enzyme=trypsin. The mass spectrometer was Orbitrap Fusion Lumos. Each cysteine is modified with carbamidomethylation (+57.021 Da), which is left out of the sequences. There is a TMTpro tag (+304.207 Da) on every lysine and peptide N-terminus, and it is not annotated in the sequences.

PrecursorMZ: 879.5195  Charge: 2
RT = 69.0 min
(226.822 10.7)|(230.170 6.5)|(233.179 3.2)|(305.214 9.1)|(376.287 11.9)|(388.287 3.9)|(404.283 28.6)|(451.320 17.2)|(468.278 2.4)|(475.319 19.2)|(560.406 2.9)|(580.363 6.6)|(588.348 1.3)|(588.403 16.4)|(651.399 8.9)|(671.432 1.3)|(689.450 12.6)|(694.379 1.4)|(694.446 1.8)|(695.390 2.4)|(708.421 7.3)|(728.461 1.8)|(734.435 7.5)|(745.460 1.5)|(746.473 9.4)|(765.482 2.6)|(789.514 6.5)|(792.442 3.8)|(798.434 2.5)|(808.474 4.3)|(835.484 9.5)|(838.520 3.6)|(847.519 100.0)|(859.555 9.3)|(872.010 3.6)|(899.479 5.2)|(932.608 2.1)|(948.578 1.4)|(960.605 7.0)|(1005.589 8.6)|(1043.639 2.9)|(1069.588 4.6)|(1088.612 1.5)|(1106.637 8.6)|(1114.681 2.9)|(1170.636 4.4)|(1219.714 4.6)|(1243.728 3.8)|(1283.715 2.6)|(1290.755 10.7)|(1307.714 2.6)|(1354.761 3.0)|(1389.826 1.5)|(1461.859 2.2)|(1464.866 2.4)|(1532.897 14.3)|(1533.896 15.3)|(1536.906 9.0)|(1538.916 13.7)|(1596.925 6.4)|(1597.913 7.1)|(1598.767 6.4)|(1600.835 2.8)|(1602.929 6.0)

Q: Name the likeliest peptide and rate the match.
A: VALTGLTM[Oxidation]AEK
Certainty: secure

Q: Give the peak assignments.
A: 847.52 = parent-CH4SO 2+, 404.28 = b1, 475.32 = b2, 451.32 = y1, 588.40 = b3, 689.45 = b4, 376.29 = a1, 1290.76 = y10-CH4SO, 835.48 = y5-CH4SO, 746.47 = b5, 859.56 = b6, 305.21 = intact tag, 651.40 = y3, 1005.59 = y7-CH4SO, 1106.64 = y8-CH4SO, 734.44 = y4-CH4SO, 960.61 = b7, 580.36 = y2, 899.48 = y5, 1219.71 = y9-CH4SO, 1069.59 = y7, 1170.64 = y8, 1243.73 = b10-CH4SO, 1354.76 = y10, 560.41 = a3, 1114.68 = b9-CH4SO, 1043.64 = b8-CH4SO, 1307.71 = b10, 1283.72 = y9, 798.43 = y4, 932.61 = a7, 728.46 = b5-H2O

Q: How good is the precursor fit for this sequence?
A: Expected m/z 879.5200; deviation -0.5 ppm.